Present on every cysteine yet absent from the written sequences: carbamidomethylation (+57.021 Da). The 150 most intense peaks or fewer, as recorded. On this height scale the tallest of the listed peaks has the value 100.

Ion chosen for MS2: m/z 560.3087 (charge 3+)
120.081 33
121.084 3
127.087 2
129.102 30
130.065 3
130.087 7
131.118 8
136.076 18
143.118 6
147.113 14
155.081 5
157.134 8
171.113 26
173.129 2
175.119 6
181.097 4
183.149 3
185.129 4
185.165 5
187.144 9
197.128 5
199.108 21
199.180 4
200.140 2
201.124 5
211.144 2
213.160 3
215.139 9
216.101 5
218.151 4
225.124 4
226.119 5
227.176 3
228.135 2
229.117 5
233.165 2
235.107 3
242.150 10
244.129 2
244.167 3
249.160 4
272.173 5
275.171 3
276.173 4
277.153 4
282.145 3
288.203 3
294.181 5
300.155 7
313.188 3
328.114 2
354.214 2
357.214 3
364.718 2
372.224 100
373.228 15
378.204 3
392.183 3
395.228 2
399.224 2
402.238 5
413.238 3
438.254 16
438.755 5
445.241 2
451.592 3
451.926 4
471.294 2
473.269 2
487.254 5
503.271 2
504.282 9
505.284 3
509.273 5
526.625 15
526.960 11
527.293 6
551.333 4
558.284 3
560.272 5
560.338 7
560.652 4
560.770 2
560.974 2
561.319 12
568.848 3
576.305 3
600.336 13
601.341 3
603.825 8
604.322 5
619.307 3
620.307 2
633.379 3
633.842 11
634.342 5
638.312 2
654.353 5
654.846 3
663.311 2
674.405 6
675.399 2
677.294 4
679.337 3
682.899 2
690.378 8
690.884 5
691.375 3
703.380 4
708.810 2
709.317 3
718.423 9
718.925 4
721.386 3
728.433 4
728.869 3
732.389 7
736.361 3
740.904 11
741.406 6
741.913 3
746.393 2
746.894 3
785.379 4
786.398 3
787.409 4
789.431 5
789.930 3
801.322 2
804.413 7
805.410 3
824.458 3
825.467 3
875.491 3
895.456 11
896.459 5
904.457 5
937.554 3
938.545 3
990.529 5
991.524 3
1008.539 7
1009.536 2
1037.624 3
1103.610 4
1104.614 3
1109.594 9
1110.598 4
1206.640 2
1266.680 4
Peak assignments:
| m/z | ion |
|---|---|
| 147.113 | y1 +K |
| 218.151 | y2 +A |
| 275.171 | y3 +G |
| 372.224 | y4 +P |
| 487.254 | y5 +D |
| 244.129 | y5 2+ |
| 600.336 | y6 +L |
| 728.433 | y7 +K |
| 364.718 | y7 2+ |
| 875.491 | y8 +F |
| 438.254 | y8 2+ |
| 990.529 | y9 +D |
| 1103.610 | y10 +L |
| 1266.680 | y11 +Y |
| 633.842 | y11 2+ |
| 690.378 | y12 2+ +L |
| 740.904 | y13 2+ +T |
| 789.431 | y14 2+ +P |
| 526.625 | y14 3+ |
| 199.108 | b2 +TP |
| 300.155 | b3 +T |
| 413.238 | b4 +L |
| 576.305 | b5 +Y |
| 804.413 | b7 +LD |
| 654.353 | b11 2+ |
| 129.102 | y1-H2O |
| 130.087 | y1-NH3 |
| 200.140 | y2-H2O |
| 201.124 | y2-NH3 |
| 354.214 | y4-H2O |
| 732.389 | y13-NH3 2+ |
| 181.097 | b2-H2O |
| 282.145 | b3-H2O |
| 395.228 | b4-H2O |
| 558.284 | b5-H2O |
| 786.398 | b7-H2O |
| 171.113 | a2 |
| 127.087 | PG-CO internal |
| 155.081 | PG internal |
| 187.144 | TL-CO internal |
| 197.128 | TL-H2O internal |
| 215.139 | TL internal |
| 226.119 | PGA internal |
| 229.117 | LD internal |
| 249.160 | LY-CO internal |
| 276.173 | FK internal |
| 277.153 | LY internal |
| 357.214 | KLD internal |
| 378.204 | TLY internal |
| 392.183 | YLD internal |
| 504.282 | LDFK internal |
| 120.081 | imm(F) |
| 136.076 | imm(Y) |
| 121.084 | imm(F) isotope |
| 373.228 | y4 isotope |
| 438.755 | y8 2+ isotope |
| 505.284 | LDFK internal isotope |
| 526.960 | y14 3+ isotope |
| 527.293 | y14 3+ 2nd isotope |
| 601.341 | y6 isotope |
| 634.342 | y11 2+ isotope |
| 690.884 | y12 2+ isotope |
| 741.406 | y13 2+ isotope |
| 741.913 | y13 2+ 2nd isotope |
| 789.930 | y14 2+ isotope |
| 805.410 | b7 isotope |
| 991.524 | y9 isotope |
| 1104.614 | y10 isotope |
Call: TPTLYLDFKLDPGAK, probability 99%
Elemental formula: C79H123N17O23; Mass error: +3.9 ppm; Protein: Pirin (PIR, O00625); Species: Homo sapiens; Observed mass: 1677.904 Da

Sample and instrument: The sample was obtained from Homo sapiens. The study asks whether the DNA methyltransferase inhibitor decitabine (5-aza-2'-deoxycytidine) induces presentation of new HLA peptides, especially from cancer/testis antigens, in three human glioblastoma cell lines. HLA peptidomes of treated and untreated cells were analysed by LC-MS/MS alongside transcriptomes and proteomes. The sample: material: glioblastoma cell line cells. Fragment ions were generated by HCD.